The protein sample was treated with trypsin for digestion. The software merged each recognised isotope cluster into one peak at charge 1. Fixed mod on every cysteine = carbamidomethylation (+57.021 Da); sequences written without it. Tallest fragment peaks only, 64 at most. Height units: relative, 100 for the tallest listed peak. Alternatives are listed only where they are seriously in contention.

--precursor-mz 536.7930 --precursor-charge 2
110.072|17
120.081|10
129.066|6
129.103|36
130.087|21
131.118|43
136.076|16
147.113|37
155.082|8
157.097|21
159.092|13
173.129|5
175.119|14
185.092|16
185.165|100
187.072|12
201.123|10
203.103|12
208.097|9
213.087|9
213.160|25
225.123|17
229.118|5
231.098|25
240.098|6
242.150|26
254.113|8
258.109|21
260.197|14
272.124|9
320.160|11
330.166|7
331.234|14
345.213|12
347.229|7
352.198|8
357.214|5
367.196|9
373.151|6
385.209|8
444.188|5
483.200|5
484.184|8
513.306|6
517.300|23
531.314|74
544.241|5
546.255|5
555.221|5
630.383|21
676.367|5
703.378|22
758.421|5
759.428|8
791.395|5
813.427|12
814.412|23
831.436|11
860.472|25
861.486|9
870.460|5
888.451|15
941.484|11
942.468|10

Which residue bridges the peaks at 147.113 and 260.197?
Gap: 113.084 | Match: leucine or isoleucine (L/I) | Residue mass: 113.084

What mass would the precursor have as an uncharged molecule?
Mass (neutral) 1071.571 Da, computed as (m/z − 1.00728) × 2.

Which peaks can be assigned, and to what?
129.103 y1-H2O+
130.087 y1-NH3+
147.113 y1+
159.092 imm W
225.123 b2-NH3+
240.098 int. GEA-H2O
242.150 b2+
258.109 int. GEA
260.197 y2+
331.234 y3+
373.151 int. WGE
444.188 int. WGEA
517.300 y5+
703.378 y6+
813.427 y7-H2O+
814.412 y7-NH3+
831.436 y7+
941.484 y8-H2O+
942.468 y8-NH3+

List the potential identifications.
  LQQWGEALK (confident, 99%)

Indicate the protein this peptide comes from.
N-alpha-acetyltransferase 15, NatA auxiliary subunit (LOC118271157, A0A9R0DSH6, Spodoptera frugiperda), residues 498 to 506; the same sequence is also encoded elsewhere (other genes: 2).

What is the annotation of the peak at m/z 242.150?
mz=242.150; ion=b2+; description=the first 2 residues (LQ), charge 1+

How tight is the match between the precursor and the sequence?
Using the theoretical m/z of 536.7929, one obtains an error of +0.1 ppm.

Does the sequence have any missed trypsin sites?
No.